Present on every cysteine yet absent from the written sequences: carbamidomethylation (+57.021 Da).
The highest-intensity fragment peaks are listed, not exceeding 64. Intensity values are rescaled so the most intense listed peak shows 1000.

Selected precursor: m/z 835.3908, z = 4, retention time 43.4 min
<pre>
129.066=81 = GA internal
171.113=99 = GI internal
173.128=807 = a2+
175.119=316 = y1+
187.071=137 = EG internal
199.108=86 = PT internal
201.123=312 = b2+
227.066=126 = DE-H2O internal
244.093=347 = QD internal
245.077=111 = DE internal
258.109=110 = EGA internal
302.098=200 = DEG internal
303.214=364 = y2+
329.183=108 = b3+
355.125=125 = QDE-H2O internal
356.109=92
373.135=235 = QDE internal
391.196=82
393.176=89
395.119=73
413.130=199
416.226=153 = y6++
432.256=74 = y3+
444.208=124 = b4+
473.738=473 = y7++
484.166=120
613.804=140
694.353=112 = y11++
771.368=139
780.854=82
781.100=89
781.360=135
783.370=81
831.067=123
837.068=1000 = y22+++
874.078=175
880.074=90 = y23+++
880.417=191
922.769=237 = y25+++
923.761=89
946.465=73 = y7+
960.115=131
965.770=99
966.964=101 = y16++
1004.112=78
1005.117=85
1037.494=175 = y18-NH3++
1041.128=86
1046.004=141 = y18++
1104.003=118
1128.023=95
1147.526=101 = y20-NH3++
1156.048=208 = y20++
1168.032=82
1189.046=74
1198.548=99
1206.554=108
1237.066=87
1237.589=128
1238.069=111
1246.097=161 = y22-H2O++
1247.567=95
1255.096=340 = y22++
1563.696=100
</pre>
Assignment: SLQDEGAEPTGYSAELSSEGIRDDRNEEKR (confidence 99%)
Precursor error: +1.4 ppm
Bonds covered: 15 of 29
Source protein: Ezrin (EZR, P15311)
Residues the ladder does not order: S1-L2, G6-A7, P9-T10, G11-Y12, S13-A14, E15-E19, G20-D23, R25-E27

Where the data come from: The biological material was derived from Homo sapiens. Conditions of this sample: clinical group: histologically normal; time: adult; material: spinal cord; extract: basic reversed-phase peptide fractionation; method: basic reversed-phase fractionation, LTQ Orbitrap Elite; fraction: 17. MS2 fragmentation method: HCD.